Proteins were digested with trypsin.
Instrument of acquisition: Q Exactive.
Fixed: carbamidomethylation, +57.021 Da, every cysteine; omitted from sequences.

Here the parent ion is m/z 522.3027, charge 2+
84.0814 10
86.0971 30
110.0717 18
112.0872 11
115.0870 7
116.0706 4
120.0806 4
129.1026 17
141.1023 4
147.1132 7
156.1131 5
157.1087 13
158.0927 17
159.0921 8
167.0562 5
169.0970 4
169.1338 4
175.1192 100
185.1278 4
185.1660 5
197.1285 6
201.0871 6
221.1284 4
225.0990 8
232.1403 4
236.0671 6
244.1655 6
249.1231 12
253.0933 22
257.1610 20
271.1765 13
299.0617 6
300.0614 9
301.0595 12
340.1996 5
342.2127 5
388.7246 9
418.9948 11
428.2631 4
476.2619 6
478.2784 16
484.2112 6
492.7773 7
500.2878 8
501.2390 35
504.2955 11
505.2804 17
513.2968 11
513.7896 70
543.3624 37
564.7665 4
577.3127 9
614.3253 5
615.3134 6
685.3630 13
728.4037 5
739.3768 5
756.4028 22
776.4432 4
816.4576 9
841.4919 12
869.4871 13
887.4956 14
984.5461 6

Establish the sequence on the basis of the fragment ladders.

A neutral mass of 1042.591 Da follows from the precursor at m/z 522.3027 with charge 2+.

y series read C-terminus first; origin at water plus a proton (19.018):
y1 175.1192: +156.1014 = R
y 543.3624: +368.2432 = unidentified residues
y 816.4576: +273.0952 = tentatively C(+57.02) + L/I, or S + W, order unknown
y 887.4956: +71.0380 = A
Step from the last y ion to MH+: 156.10 = R

From the N-terminus, the b series, with one proton (1.007) as its origin:
b 501.2390: +500.2317 = unidentified residues
b 614.3253: +113.0863 = L/I
b 685.3630: +71.0377 = A
b 756.4028: +71.0398 = A
b 869.4871: +113.0843 = L/I
Last b ion to MH+ minus water: 156.10 = R

The steps fix RA<273.0952>LAALR, where a mass stands for residues that they leave open. Leu and Ile weigh the same, so both are written L.

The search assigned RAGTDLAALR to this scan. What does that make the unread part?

The gap of 273.0952 is GTD, calculated 273.096.
Its calculated mass is 1042.588 Da, and the precursor gives 1042.591.

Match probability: 99%
Interpreted peaks: immonium L/I 86.10 | immonium R-NH3 112.09 | y1-H2O 157.11 | y1-NH3 158.09 | y1 175.12 | int. LA 185.13 | y2-NH3 271.18 | y3-NH3 342.21 | b5-NH3 484.21 | b5 501.24 | parent-H2O²⁺ 513.30 | parent-NH3²⁺ 513.79 | y5 543.36 | b6 614.33 | b7 685.36 | a8 728.40 | b8-NH3 739.38 | b8 756.40 | y8 816.46 | a9 841.49 | b9 869.49 | y9 887.50